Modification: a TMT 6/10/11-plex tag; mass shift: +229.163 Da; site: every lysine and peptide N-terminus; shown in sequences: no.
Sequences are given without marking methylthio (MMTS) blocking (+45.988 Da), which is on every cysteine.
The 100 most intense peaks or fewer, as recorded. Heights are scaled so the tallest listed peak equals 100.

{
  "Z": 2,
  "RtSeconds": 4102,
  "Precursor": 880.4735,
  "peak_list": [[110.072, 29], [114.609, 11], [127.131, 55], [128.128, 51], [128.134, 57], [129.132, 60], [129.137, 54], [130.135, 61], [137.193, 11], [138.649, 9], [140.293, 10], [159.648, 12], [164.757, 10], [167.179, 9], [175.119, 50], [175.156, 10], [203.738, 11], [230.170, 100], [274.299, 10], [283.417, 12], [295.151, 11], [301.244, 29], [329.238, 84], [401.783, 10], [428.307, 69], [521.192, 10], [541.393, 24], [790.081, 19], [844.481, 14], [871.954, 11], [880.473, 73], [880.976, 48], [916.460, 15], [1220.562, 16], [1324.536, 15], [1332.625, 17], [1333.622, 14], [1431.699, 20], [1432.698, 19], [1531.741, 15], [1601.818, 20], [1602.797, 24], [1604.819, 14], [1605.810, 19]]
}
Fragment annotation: 110.072 is imm(H) | 127.131 is tag reporter | 128.128 is tag reporter | 128.134 is tag reporter | 129.132 is tag reporter | 129.137 is tag reporter | 130.135 is tag reporter | 175.119 is y1 | 230.170 is tag ion | 295.151 is y2-NH3 | 301.244 is a1 | 329.238 is b1 | 428.307 is b2 | 541.393 is b3 | 844.481 is b6 | 871.954 is precursor-NH3++ | 880.473 is precursor++ | 880.976 is precursor++ isotope | 916.460 is y8 | 1332.625 is y12 | 1333.622 is y12 isotope | 1431.699 is y13 | 1432.698 is y13 isotope
What it could be:
* VVIGMDVAASEFHR (0.90)
Chemical formula: C75[13C]4H127N20[15N]O22S
Calculated monoisotopic mass: 1758.9290 Da
Precursor error: +2.0 ppm
Cleavages seen: 5 of 13
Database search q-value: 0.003
Species: Oryctolagus cuniculus

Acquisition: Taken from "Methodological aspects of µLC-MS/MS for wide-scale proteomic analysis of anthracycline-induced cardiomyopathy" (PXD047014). Source organism: Oryctolagus cuniculus. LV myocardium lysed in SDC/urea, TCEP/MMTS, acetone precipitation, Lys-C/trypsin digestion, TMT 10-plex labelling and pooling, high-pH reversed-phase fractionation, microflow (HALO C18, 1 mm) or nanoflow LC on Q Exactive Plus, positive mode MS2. Sample details: strain: New Zealand White; material: left ventricular myocardium; tmt channels: daunorubicin-treated and saline control, 3 animals each. The proteins underwent trypsin digestion. Fragmentation | HCD.